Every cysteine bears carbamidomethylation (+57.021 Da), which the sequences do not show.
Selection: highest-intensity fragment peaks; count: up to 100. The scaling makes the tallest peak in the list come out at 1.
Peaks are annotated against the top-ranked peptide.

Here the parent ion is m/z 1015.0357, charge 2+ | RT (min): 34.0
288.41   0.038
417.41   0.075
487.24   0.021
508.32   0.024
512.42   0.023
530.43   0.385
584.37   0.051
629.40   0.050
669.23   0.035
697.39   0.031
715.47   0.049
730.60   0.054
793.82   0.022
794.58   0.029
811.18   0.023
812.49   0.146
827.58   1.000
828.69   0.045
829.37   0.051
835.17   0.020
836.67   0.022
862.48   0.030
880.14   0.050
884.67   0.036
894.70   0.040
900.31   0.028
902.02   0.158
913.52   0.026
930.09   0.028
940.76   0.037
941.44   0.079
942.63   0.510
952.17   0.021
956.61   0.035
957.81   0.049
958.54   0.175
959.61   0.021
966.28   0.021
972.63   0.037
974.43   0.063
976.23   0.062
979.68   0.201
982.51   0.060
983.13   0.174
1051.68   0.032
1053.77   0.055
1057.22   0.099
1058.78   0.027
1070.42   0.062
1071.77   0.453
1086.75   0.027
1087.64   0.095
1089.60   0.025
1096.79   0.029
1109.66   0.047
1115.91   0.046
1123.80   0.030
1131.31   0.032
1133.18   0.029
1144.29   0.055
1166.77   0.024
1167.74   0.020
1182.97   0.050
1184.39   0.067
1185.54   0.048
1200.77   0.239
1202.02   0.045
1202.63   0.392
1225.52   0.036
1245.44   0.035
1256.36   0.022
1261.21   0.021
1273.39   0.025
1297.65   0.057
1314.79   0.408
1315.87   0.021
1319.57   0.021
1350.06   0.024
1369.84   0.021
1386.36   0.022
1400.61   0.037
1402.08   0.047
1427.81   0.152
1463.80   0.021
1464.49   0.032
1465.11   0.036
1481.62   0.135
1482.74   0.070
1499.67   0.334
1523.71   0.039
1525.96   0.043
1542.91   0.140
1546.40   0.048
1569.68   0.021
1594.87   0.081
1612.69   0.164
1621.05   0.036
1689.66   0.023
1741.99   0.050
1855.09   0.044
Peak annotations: {"288.41": "y2 +LR", "417.41": "y3 +E", "530.43": "y4 +L", "629.40": "y5 +V", "730.60": "y6 +T", "827.58": "y7 +P", "942.63": "y8 +D", "1071.77": "y9 +E", "1200.77": "y10 +E", "1314.79": "y11 +N", "1427.81": "y12 +L", "1542.91": "y13 +D", "902.02": "y15 2+ +LM(+15.99)", "715.47": "b6", "958.54": "b8 +NE", "1087.64": "b9 +E", "1202.63": "b10 +D", "1499.67": "b13 +PTV", "1741.99": "b15 +LE", "1855.09": "b16 +L", "512.42": "y4-H2O", "1297.65": "y11-NH3", "584.37": "b5-H2O", "697.39": "b6-H2O", "812.49": "b7-NH3", "1594.87": "b14-H2O", "828.69": "y7 M+1", "959.61": "b8 M+1", "1315.87": "y11 M+1"}
Plausible peptides:
1) ILLM(+15.99)DLNEEDPTVLELR | 0.99
Elemental formula: C88H149N21O31S
Calculated mass: 2028.0449 Da
Precursor mass error: +5.9 ppm
Explained intensity: 63%
Cleavages seen: 14 of 16
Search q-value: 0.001
Neutral mass: 2028.057 Da

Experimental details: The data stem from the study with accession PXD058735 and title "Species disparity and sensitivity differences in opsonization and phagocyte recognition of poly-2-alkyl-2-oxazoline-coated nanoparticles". Enzyme used for proteolysis: trypsin. The spectra come from LTQ Orbitrap, and fragmentation was by CID. Fragment tolerance: 0.5 m/z.